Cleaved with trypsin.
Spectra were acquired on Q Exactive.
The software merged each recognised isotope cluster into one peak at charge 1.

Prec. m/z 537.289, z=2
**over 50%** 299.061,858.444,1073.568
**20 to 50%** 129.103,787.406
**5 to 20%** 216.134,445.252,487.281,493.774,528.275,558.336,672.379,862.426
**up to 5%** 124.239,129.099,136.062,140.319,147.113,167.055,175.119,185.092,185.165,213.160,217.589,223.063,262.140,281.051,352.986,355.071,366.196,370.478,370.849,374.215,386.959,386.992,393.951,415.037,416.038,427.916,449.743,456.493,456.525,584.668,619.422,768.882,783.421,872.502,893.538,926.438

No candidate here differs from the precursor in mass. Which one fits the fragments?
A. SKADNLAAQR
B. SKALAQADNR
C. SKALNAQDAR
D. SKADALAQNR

Option A.

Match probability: 99%
Annotation: 175.119 [y1], 216.134 [b2], 374.215 [y3], 445.252 [y4], 493.774 [y9++], 558.336 [y5], 672.379 [y6], 787.406 [y7], 858.444 [y8], 1073.568 [precursor]